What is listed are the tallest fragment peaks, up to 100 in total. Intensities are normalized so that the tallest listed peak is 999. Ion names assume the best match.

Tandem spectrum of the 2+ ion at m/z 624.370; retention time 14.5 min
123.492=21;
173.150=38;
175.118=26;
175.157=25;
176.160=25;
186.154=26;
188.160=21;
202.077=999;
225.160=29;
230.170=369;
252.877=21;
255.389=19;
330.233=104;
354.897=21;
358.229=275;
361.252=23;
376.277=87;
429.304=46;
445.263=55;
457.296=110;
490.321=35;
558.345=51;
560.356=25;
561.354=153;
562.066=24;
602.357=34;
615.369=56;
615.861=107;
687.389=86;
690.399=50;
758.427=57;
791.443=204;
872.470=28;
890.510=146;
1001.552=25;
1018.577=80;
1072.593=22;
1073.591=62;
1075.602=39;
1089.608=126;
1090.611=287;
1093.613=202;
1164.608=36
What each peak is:
376.277: y1+ +K(tmt)
490.321: y2+ +N
561.354: y3+ +A
690.399: y4+ +E
791.443: y5+ +T
890.510: y6+ +V
358.229: b1+ +(tmt)-Q
457.296: b2+ +V
558.345: b3+ +T
687.389: b4+ +E
758.427: b5+ +A
872.470: b6+ +N
330.233: a1+
429.304: a2+
615.369: p-H2O++
615.861: p-NH3++
230.170: tag ion
Assignment: (tmt)-QVTEANK(tmt), firm, 99%
Mods: a TMT 6/10/11-plex tag on the N-terminus and a TMT 6/10/11-plex tag on K7
Formula: C48[13C]8H96N12[15N]2O17
Monoisotopic mass: 1246.7287 Da
Backbone bonds with an ion: 6 of 6
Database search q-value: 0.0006
Stretches of unproven order: none

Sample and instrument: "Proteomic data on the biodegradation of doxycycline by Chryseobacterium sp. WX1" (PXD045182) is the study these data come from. The sample was obtained from Chryseobacterium sp. P567. Sample conditions: strain: WX1; material: cells; time: 24 h; medium: doxycycline degradation medium. The peptides come from proteins digested with trypsin. Acquisition details: instrument Orbitrap Exploris 480, fragmentation HCD.